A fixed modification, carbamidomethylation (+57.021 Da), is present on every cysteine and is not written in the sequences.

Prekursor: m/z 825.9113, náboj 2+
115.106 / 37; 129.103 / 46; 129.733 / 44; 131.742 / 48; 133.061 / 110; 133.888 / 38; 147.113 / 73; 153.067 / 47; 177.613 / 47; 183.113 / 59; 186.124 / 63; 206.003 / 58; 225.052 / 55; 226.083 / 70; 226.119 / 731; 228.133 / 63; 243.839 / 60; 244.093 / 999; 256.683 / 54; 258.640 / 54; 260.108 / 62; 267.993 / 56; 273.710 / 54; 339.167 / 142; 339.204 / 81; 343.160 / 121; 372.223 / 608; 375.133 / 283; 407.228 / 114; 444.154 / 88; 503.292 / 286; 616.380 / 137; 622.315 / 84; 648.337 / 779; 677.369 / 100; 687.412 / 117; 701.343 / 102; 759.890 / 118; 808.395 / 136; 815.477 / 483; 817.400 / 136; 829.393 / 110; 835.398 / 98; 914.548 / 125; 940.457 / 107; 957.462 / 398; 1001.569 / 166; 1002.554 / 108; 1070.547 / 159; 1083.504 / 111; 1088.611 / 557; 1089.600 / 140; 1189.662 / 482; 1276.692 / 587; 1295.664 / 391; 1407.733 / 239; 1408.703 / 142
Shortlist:
#1 DQMSTSSVQALAERK [99%]
Molecular formula: C66H115N21O26S
Monoisotopic mass: 1649.8043 Da
Backbone bonds with an ion: 11 of 14
Protein: Syntaxin-6 (STX6, O43752)
Protein's organism: Homo sapiens
Measured neutral mass: 1649.808 Da
Stretches of unproven order: D1-Q2, A12-R14
Ion assignments:
| m/z | ion |
|---|---|
| 129.103 | y1-H2O |
| 147.113 | y1 |
| 226.083 | b2-H2O |
| 228.133 | internal VQ |
| 244.093 | b2 |
| 260.108 | internal QM |
| 375.133 | b3 |
| 444.154 | b4-H2O |
| 503.292 | y4 |
| 616.380 | y5 |
| 687.412 | y6 |
| 759.890 | y14-NH3++ |
| 815.477 | y7 |
| 817.400 | precursor-NH3++ |
| 914.548 | y8 |
| 1001.569 | y9 |
| 1088.611 | y10 |
| 1189.662 | y11 |
| 1276.692 | y12 |
| 1407.733 | y13 |

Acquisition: Material from Homo sapiens was analysed. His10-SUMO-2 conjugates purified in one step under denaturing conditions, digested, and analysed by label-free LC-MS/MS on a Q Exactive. The sample: strain: U2OS; treatment: hydroxyurea; time: 24 h; extract: His10-SUMO-2 conjugate purification (denaturing). Proteins were cut into peptides with trypsin. Fragmentation used: HCD.